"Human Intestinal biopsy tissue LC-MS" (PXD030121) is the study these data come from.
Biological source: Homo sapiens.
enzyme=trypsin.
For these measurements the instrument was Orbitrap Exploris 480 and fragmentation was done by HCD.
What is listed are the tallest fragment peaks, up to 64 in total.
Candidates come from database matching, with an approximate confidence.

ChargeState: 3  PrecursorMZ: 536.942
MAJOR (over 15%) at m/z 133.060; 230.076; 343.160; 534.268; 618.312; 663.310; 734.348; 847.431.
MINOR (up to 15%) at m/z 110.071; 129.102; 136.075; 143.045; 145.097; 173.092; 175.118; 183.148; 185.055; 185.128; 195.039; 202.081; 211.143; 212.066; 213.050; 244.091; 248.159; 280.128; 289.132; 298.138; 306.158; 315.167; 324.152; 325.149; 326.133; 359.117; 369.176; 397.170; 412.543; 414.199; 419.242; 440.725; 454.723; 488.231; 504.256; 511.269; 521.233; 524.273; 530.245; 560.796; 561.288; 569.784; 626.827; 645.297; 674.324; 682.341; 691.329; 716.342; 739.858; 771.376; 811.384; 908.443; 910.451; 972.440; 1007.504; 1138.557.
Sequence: IPPYHYIHVLDQN (confidence 0.75) or something else (confidence 0.25)
Precursor neutral mass: 1607.804 Da
Peaks accounted for:
110.07 → immonium H
133.06 → y1
136.08 → immonium Y
183.15 → a2
211.14 → b2
244.09 → y2-NH3
359.12 → y3-NH3
511.27 → b8++
560.80 → b9++
569.78 → y9++
691.33 → y11-NH3++
739.86 → y12-NH3++
771.38 → b6
1138.56 → y9